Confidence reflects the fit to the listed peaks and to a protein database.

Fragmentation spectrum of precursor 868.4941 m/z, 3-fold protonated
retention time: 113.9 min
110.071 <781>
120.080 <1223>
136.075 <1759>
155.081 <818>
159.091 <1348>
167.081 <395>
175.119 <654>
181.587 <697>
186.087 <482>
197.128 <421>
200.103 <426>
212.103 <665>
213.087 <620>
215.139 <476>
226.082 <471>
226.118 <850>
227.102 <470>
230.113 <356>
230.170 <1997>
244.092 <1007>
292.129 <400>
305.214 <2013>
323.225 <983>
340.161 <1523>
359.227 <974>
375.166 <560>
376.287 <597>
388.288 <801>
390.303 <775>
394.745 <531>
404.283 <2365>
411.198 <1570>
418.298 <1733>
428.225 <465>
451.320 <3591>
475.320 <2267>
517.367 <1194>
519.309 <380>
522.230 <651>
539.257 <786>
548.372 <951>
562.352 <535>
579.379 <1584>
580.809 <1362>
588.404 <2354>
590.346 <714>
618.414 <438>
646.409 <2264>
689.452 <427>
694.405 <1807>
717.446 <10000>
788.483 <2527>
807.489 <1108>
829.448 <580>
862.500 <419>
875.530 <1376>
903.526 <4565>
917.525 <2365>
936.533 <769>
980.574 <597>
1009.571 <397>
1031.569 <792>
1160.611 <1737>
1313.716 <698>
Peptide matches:
1) [+304.2071]-VAIEWPGANAQLLEIDQK[+304.2071] 99%
Molecular formula: C106[13C]14H193N25[15N]4O34
Intensity explained: 56%
Bonds covered: 11 of 17
Protein match: Engulfment and cell motility protein 2 (Elmo2, Q8BHL5)
Residues: 10-27
Organism: Mus musculus
Precursor neutral mass: 2602.460 Da
Order taken from the database: P6-A10, Q11-L13
Fragment ions:
717.446,b4
903.526,b5
451.320,y1
404.283,b1
588.404,b3
475.320,b2
305.214,cleaved tag
694.405,y3
579.379,y2
411.198,int(PGANA)
340.161,int(PGAN)
875.530,a5
159.091,immonium W
807.489,y4
244.092,int(DQ)
226.118,int(PGA)
155.081,int(PG)
539.257,int(PGANAQ)
936.533,y5
1313.716,b10
376.287,a1
562.352,y2-17
186.087,int(AN)
689.452,a4
200.103,int(AQ)

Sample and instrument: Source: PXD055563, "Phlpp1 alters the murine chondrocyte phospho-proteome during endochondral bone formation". The biological material was derived from Mus musculus. Recorded for this sample: material: chondrocytes; extract: total protein (unenriched); fraction: 08. Proteins were proteolysed with trypsin. Measured on Orbitrap Fusion Lumos.